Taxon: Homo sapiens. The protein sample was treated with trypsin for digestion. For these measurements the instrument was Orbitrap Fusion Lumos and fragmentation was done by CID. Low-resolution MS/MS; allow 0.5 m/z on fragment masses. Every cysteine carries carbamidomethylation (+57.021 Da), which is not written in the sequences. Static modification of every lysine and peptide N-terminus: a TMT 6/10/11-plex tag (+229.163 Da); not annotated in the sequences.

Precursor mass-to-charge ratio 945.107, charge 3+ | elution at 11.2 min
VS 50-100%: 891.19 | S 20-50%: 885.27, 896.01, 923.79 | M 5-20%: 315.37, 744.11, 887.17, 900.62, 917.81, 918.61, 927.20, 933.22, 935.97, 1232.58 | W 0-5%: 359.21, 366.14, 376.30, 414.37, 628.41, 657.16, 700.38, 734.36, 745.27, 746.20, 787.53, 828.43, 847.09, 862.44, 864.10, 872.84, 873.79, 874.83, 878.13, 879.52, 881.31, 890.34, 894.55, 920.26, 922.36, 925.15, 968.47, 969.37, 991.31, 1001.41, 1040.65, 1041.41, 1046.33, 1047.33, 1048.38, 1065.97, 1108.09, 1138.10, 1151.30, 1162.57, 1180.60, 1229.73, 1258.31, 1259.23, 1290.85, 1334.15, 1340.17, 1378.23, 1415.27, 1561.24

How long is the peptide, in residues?
Its length is 22 residues.

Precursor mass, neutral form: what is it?
2832.299 Da, calculated as (m/z − 1.00728) × 3.

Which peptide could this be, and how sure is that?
{"EVM(ox)ESAVGNSSGSGQNEES(ph)PRK": "95%"}

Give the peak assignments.
885.27 y14-NH3++
315.37 y3++
1232.58 b10-NH3
872.84 y15-H3PO4++
1001.41 y18-H3PO4++
1162.57 b9
991.31 b7
890.34 b16++

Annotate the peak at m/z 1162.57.
Identity of m/z 1162.57: b9 - the first 9 residues (EVMESAVGN), charge 1+.

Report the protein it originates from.
F-box only protein 28 (FBXO28, Q9NVF7), residues 326 to 347.